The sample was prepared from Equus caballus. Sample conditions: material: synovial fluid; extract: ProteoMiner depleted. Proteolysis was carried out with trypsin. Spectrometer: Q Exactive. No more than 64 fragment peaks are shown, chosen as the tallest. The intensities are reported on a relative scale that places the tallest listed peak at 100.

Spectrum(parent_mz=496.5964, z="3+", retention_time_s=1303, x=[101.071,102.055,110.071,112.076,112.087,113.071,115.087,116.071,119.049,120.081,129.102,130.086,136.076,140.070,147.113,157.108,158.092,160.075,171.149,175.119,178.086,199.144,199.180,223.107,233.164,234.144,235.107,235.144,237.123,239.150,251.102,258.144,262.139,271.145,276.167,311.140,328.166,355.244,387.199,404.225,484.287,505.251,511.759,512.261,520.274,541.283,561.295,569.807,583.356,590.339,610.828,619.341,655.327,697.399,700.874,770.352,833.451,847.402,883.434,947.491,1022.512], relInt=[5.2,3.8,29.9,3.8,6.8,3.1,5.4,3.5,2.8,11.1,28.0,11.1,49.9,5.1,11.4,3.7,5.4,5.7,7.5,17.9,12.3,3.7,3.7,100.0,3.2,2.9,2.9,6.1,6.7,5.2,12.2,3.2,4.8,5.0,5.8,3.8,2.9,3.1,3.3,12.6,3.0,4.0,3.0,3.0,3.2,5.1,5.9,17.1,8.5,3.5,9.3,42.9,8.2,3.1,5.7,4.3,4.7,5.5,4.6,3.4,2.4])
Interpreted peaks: 175.119 = y1 | 276.167 = y2 | 404.225 = y3 | 541.283 = y4 | 271.145 = y4++ | 655.327 = y5 | 328.166 = y5++ | 770.352 = y6 | 883.434 = y7 | 520.274 = y8++ | 569.807 = y9++ | 619.341 = y10++ | 700.874 = y11++ | 251.102 = b2 | 833.451 = b7 | 947.491 = b8 | 157.108 = y1-H2O | 158.092 = y1-NH3 | 387.199 = y3-NH3 | 262.139 = y4-H2O++ | 1022.512 = y8-NH3 | 511.759 = y8-NH3++ | 561.295 = y9-NH3++ | 610.828 = y10-NH3++ | 223.107 = a2 | 171.149 = int. VV-CO | 199.144 = int. VV | 355.244 = int. VVR | 484.287 = int. VRLD | 101.071 = Q immonium | 110.071 = H immonium | 112.087 = R-NH3 immonium | 136.076 = Y immonium | 512.261 = y8-NH3++ iso1
Top candidate: SYVVRLDNHQTR
Certainty: almost certain, 99%
Mass error: +2.2 ppm
Backbone bonds with an ion: 11 of 11
Source protein: C4a anaphylatoxin (LOC100059239, A0A9L0R7H5)
Protein positions: 1341-1352
Taxon: Equus caballus
Precursor neutral mass: 1486.767 Da
Order not fixed by the main ion series: none